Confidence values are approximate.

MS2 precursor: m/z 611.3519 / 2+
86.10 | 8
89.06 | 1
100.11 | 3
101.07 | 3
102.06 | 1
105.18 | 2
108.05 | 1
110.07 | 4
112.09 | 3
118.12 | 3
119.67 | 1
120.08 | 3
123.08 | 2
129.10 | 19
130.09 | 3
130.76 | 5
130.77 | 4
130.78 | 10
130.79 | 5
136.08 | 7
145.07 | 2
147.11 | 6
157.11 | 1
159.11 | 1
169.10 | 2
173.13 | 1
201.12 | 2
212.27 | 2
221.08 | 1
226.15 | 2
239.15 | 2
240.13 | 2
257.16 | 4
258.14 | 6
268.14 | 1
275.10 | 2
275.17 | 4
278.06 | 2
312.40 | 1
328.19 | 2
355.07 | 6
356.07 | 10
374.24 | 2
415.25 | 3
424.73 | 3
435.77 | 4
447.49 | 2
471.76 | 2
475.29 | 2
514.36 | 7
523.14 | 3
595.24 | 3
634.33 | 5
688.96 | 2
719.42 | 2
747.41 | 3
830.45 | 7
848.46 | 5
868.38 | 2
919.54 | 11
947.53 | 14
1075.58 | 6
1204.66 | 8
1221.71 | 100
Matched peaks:
147.11 y1+
275.17 y2+
374.24 y3+
475.29 y4+
634.33 b5+
747.41 b6+
848.46 b7+
424.73 b7++
947.53 b8+
1075.58 b9+
129.10 y1-H2O+
130.09 y1-NH3+
257.16 y2-H2O+
258.14 y2-NH3+
239.15 b2-NH3+
830.45 b7-H2O+
719.42 a6+
919.54 a8+
86.10 immonium L/I
101.07 immonium Q
112.09 immonium R-NH3
136.08 immonium Y
Candidates, best first:
1) RVYSQITVQK: 99%
Mods: none
Chemical formula: C54H92N16O16
Precursor mass error: +1.2 ppm
Matched intensity: 36%
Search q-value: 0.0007
Organism: Homo sapiens
Order not shown by the fragments: R1-Q5

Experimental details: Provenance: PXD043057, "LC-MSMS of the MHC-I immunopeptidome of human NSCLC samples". The sample was prepared from Homo sapiens. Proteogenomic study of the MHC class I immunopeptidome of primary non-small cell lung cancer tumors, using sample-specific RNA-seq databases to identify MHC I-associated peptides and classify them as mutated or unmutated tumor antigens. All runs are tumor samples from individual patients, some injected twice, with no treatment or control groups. No protease was added before measurement. Instrument for these spectra: orbitrap.